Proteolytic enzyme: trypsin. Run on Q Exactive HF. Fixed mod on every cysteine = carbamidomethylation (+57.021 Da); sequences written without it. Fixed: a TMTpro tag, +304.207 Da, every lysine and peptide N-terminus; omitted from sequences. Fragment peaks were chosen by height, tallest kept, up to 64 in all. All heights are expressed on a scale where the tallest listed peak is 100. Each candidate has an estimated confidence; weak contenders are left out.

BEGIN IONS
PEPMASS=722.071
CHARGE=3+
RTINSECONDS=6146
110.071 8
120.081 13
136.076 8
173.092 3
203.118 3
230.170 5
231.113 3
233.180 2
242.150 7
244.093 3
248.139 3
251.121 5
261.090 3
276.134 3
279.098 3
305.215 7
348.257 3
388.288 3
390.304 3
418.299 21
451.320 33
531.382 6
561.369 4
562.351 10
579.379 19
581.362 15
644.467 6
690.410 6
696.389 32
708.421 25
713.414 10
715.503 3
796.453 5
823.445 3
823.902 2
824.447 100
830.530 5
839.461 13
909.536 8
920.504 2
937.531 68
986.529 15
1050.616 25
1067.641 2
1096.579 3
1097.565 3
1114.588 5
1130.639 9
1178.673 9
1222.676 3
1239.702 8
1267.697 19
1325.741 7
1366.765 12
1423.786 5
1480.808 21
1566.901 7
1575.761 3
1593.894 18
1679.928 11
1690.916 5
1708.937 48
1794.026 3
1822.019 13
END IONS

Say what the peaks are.
824.447 [b4] | 937.531 [b5] | 451.320 [y1] | 696.389 [b3] | 1050.616 [b6] | 708.421 [y3] | 418.299 [b1] | 579.379 [y2] | 986.529 [y5] | 581.362 [b2] | 120.081 [imm. F] | 839.461 [y4] | 562.351 [y2-NH3] | 1178.673 [b7] | 136.076 [imm. Y] | 909.536 [a5] | 305.215 [tag ion] | 1325.741 [b8] | 242.150 [int(QL)] | 690.410 [y3-H2O] | 1114.588 [y6] | 796.453 [a4] | 561.369 [y2-H2O] | 390.304 [a1] | 244.093 [int(DQ)] | 1096.579 [y6-H2O] | 279.098 [int(YD)] | 261.090 [int(ME)] | 248.139 [int(QF-CO)] | 276.134 [int(QF)] | 1097.565 [y6-NH3] | 920.504 [b5-NH3]

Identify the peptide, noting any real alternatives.
LYDQLLQFMEQK
Posterior probability: 0.99

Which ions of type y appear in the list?
y1, y2, y3, y4, y5 and y6.

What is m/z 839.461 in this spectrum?
The peak at m/z 839.461 is y4: the last 4 residues (MEQK), charge 1+.

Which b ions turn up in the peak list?
b1, b2, b3, b4, b5, b6, b7 and b8.

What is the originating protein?
Acyl-CoA dehydrogenase family, member 10 (Acad10, A0ABZ3NNP8), residues 666 to 677.